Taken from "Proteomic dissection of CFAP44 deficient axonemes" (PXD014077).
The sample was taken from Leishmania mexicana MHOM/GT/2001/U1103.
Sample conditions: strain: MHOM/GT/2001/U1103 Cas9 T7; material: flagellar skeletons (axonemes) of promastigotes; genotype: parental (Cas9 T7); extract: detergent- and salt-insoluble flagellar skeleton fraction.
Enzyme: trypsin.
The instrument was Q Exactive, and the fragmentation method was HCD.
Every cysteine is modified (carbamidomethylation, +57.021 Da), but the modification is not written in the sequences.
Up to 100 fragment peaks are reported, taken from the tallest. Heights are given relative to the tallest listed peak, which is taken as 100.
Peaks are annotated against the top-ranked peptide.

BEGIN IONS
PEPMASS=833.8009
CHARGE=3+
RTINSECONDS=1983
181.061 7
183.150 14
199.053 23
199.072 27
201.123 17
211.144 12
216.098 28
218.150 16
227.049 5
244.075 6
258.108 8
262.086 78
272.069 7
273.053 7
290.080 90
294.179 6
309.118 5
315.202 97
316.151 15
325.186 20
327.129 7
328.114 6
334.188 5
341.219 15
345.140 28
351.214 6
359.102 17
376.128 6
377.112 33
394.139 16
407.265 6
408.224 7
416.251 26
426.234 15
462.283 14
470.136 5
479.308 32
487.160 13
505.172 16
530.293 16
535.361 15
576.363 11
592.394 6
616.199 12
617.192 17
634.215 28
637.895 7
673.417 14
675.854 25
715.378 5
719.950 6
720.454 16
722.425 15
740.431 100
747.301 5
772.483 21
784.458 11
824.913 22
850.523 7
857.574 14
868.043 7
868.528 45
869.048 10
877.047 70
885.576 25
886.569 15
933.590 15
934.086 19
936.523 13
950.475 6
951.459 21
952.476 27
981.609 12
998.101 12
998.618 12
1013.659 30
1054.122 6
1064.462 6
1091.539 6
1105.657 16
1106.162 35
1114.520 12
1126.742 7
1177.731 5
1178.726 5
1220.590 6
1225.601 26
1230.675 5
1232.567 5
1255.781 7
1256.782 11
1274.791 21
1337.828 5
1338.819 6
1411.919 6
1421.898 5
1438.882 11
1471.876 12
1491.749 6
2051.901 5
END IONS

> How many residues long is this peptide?
The peptide has 22 residues.

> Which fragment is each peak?
218.150 -> y2 +AK; 315.202 -> y3 +P; 416.251 -> y4 +T; 530.293 -> y5 +N; 740.431 -> y7 +PI; 868.528 -> y8 +K; 981.609 -> y9 +I; 1177.731 -> y11 +PV; 1274.791 -> y12 +P; 637.895 -> y12(2+); 877.047 -> y16(2+); 933.590 -> y17(2+) +L; 998.101 -> y18(2+) +E; 1105.657 -> y20(2+) +SQ; 290.080 -> b2 +CE; 377.112 -> b3 +S; 505.172 -> b4 +Q; 634.215 -> b5 +E; 747.301 -> b6 +L; 1225.601 -> b10; 201.123 -> y2-NH3; 722.425 -> y7-H2O; 850.523 -> y8-H2O; 1256.782 -> y12-H2O; 868.043 -> y16-H2O(2+); 272.069 -> b2-H2O; 359.102 -> b3-H2O; 487.160 -> b4-H2O; 616.199 -> b5-H2O; 617.192 -> b5-NH3; 262.086 -> a2; 183.150 -> internal LP-CO; 211.144 -> internal LP; 216.098 -> internal SQ; 258.108 -> internal QE; 294.179 -> internal PPV; 325.186 -> internal PIN; 327.129 -> internal ESQ-H2O; 345.140 -> internal ESQ; 351.214 -> internal PPR; 407.265 -> internal PPVI; 426.234 -> internal PINT; 479.308 -> internal PPRK; 535.361 -> internal PPVIK; 576.363 -> internal PPRKP; 673.417 -> internal PPRKPP; 934.086 -> y17(2+) M+1; 1106.162 -> y20(2+) M+1; 1178.726 -> y11 M+1

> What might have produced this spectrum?
CESQELPPRKPPVIKPINTPAK
Match confidence: 99%

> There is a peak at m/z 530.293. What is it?
The ion at m/z 530.293 is y5, corresponding to the last 5 residues (NTPAK), charge 1+.

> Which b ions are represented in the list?
b2, b3, b4, b5, b6 and b10.

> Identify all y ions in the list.
y2, y3, y4, y5, y7, y8, y9, y11, y12, y16, y17, y18 and y20.